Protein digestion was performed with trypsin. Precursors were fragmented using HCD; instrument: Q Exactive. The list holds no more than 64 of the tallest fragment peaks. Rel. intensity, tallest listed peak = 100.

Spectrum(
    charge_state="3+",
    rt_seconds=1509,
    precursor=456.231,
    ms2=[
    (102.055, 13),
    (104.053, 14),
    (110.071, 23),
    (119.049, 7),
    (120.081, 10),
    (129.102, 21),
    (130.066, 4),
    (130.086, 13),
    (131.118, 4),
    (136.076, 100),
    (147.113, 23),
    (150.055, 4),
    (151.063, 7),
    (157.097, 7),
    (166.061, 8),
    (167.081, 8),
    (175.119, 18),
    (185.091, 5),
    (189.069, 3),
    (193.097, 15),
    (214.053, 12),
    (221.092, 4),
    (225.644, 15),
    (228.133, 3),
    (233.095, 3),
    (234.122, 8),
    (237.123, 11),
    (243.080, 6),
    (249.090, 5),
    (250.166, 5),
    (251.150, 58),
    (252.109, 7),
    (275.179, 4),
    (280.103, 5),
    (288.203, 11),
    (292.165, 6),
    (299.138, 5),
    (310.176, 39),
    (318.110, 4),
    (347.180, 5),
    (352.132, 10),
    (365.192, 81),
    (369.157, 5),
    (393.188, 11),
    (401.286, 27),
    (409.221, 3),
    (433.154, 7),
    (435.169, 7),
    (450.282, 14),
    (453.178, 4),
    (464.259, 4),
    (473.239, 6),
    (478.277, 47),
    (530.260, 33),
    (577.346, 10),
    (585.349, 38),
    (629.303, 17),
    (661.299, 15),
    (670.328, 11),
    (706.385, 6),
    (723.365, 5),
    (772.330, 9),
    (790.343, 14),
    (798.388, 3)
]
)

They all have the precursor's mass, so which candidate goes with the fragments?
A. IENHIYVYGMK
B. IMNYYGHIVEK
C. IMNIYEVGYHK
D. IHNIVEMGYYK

Choose D, IHNIVEMGYYK.

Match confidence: very strong, 99%
Annotation:
147.113 y1
310.176 y2
473.239 y3
237.123 y3^2
530.260 y4
661.299 y5
790.343 y6
251.150 b2
365.192 b3
478.277 b4
577.346 b5
706.385 b6
129.102 y1-H2O
130.086 y1-NH3
292.165 y2-H2O
772.330 y6-H2O
347.180 b3-H2O
450.282 a4
189.069 internal MG
193.097 internal GY-CO
221.092 internal GY
228.133 internal NI
252.109 internal HN
318.110 internal EMG
352.132 internal MGY
464.259 internal HNIV
102.055 immonium E
104.053 immonium M
110.071 immonium H
136.076 immonium Y